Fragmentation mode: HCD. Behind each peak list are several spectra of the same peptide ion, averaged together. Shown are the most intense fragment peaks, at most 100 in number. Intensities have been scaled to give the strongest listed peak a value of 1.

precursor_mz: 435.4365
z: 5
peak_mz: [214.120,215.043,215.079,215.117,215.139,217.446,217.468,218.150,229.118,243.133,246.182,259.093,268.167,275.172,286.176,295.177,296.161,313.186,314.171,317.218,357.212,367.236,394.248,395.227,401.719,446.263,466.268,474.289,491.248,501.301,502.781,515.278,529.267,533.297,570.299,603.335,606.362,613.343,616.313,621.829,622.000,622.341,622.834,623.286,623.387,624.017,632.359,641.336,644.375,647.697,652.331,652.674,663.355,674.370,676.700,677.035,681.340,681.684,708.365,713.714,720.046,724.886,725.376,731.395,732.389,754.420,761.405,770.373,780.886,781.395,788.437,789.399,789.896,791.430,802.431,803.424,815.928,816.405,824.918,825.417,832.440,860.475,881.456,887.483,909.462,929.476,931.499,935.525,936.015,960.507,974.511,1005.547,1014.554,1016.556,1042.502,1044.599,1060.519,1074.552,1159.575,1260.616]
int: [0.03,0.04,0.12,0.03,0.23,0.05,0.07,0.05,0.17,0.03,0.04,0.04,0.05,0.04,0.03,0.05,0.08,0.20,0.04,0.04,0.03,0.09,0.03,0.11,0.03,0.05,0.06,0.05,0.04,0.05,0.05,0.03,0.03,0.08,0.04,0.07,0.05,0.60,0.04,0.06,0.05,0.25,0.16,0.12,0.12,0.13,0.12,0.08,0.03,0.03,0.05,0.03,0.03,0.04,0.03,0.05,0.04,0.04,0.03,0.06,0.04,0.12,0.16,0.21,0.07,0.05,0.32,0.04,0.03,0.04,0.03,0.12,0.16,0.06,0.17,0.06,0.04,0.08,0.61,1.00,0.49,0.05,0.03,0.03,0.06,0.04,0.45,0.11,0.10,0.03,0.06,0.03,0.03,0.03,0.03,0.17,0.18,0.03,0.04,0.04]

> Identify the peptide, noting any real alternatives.
M[Oxidation]ALNLQDKQAIVAEVSEVAK (confident)

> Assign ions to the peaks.
y4-NH3^2 at 215.117, y2 at 218.150, b3-CH4SO at 268.167, int. QAI at 313.186, y3 at 317.218, y4 at 446.263, y9^2 at 466.268, y5-H2O at 515.278, y5 at 533.297, y12-H2O^2 at 613.343, b11^2 at 621.829, y12^2 at 622.341, y12^2 M+1 at 622.834, y6 at 632.359, y7 at 761.405, y8 at 832.440, y9 at 931.499, y10 at 1044.599

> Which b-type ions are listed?
b11.

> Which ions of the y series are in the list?
y2, y3, y4, y5, y6, y7, y8, y9, y10 and y12.

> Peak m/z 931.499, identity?
Assignment for m/z 931.499: y9, i.e. the last 9 residues (VAEVSEVAK), charge 1+.

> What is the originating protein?
Large ribosomal subunit protein uL10 (rplJ, P0A7J3), residues 1 to 20.